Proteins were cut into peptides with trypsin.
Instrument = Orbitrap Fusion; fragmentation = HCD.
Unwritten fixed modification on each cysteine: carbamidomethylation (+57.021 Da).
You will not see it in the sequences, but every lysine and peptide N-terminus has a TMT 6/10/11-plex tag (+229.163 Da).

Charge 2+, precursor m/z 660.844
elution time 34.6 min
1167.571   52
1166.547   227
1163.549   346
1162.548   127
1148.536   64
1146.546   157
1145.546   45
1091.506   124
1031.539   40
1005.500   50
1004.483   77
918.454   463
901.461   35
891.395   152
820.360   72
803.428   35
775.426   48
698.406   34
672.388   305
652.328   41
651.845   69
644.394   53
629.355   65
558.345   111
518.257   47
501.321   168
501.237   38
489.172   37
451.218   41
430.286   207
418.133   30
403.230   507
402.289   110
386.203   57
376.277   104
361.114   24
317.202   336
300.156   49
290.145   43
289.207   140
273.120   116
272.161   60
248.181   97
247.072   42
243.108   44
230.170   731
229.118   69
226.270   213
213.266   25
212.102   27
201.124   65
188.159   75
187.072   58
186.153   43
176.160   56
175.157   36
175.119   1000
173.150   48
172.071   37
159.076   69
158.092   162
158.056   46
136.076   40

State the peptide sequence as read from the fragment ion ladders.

The precursor sits at m/z 660.844 with charge 2+, so the neutral mass is 1319.673 Da.

y series, C-terminal residue first, counted from water plus a proton (19.018):
y1 175.119: +156.101 = R
y2 290.145: +115.026 = D
y3 403.230: +113.085 = L/I
y4 518.257: +115.027 = D
y 820.360: +302.103 = a gap, not read here
y 891.395: +71.035 = A
y 1004.483: +113.088 = L/I
Between the last y ion and the whole peptide (MH+): 316.20 = S with the terminal +229.16

Reading the b ions from the N-terminus, with a proton (1.007) as the start:
b1 317.202: +316.195 = S with the terminal +229.16
b2 430.286: +113.084 = L/I
b3 501.321: +71.035 = A
b4 558.345: +57.024 = G
b5 672.388: +114.043 = N
b6 803.428: +131.040 = M
b7 918.454: +115.026 = D
b8 1031.539: +113.085 = L/I
MH+ - H2O - last b ion: 271.13 = a gap, perhaps D + R

The peptide assignment is SIAGNMDLDR, for which the calculated mass is 1319.671 Da. These steps cannot tell L from I.

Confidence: secure, 99%
Peak annotations: 175.119 y1 +R | 290.145 y2 +D | 403.230 y3 +L | 518.257 y4 +D | 820.360 y7 +GNM | 891.395 y8 +A | 1004.483 y9 +I | 317.202 b1 +S | 430.286 b2 +I | 501.321 b3 +A | 558.345 b4 +G | 672.388 b5 +N | 803.428 b6 +M | 918.454 b7 +D | 1031.539 b8 +L | 158.092 y1-NH3 | 273.120 y2-NH3 | 386.203 y3-NH3 | 289.207 a1 | 402.289 a2 | 644.394 a5 | 652.328 p-NH3²⁺ | 172.071 GN internal | 201.124 DL-CO internal | 229.118 DL internal | 243.108 AGN internal | 247.072 MD internal | 230.170 intact tag